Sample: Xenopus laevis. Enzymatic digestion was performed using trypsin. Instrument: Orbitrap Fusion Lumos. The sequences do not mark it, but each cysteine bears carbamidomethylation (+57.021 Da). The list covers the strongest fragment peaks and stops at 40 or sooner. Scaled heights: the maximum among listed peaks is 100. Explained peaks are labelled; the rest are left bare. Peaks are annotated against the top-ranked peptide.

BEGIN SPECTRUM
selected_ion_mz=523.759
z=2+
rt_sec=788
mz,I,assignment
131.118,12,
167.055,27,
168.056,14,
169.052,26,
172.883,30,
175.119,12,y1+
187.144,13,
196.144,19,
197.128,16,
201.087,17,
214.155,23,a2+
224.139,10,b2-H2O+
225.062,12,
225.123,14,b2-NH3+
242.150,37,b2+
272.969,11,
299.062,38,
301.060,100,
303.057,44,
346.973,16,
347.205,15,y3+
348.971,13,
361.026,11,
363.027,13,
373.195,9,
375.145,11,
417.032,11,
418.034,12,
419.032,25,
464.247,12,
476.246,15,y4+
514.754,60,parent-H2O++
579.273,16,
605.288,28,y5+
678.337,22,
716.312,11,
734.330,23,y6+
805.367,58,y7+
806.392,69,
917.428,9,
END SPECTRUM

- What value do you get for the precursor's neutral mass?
  In daltons, 1045.503, from (m/z − 1.00728) × 2.

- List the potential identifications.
  1) QLAEEEATR (0.99)

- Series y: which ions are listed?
  y1, y3, y4, y5, y6 and y7.

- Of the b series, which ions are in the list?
  b2.

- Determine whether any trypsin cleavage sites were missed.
  It has none.